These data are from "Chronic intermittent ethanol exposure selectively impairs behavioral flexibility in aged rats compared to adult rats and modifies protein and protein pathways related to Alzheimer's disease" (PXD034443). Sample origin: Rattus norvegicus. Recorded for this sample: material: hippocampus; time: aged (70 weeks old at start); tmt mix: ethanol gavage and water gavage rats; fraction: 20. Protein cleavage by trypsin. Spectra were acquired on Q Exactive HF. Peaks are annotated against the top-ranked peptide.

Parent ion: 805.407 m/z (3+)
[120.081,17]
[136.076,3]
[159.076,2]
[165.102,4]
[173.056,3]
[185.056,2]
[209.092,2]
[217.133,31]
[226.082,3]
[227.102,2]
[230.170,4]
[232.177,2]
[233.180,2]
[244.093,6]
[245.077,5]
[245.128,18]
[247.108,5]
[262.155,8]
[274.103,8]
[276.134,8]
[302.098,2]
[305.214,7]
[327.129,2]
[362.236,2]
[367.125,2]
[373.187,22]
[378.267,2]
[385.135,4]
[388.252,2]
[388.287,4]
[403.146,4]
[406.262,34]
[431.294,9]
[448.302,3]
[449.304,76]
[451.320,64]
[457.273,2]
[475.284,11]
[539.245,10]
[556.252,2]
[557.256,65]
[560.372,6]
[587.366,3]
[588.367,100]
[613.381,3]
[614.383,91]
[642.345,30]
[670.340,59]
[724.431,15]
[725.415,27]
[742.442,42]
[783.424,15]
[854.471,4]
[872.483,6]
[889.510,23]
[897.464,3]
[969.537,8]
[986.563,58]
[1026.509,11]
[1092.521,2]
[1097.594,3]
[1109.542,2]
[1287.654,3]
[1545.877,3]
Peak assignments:
614.383 → y2
557.256 → b2
451.320 → y1
670.340 → b3
986.563 → y5
742.442 → y3
406.262 → b1
217.133 → internal PF-CO
642.345 → a3
725.415 → y3-NH3
889.510 → y4
373.187 → internal PFQ
245.128 → internal PF
120.081 → F immonium
783.424 → b4
724.431 → y3-H2O
1026.509 → b6
539.245 → b2-H2O
274.103 → internal TGD
969.537 → y5-NH3
276.134 → internal FQ
305.214 → cleaved tag
244.093 → internal NE
872.483 → y4-NH3
245.077 → internal DE
403.146 → internal ETGD
136.076 → Y immonium
226.082 → internal NE-H2O
173.056 → internal GD
1097.594 → y6-H2O
897.464 → b5
1287.654 → y8
302.098 → internal GDE
227.102 → internal EP
378.267 → a1
159.076 → internal TG
209.092 → internal EP-H2O
1109.542 → b7-H2O
Peptide call: [TMTpro]-TC[Trioxidation]LLNETGDEPFQYK[TMTpro]
Estimated probability: 90%
Monoisotopic mass: 2413.1968 Da
Explained intensity: 73%
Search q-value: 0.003
Protein: Glutamine synthetase (Glul, P09606)
Location: 358-372
Species: Rattus norvegicus
Measured neutral mass: 2413.199 Da
Order not fixed by the main ion series: G8-E10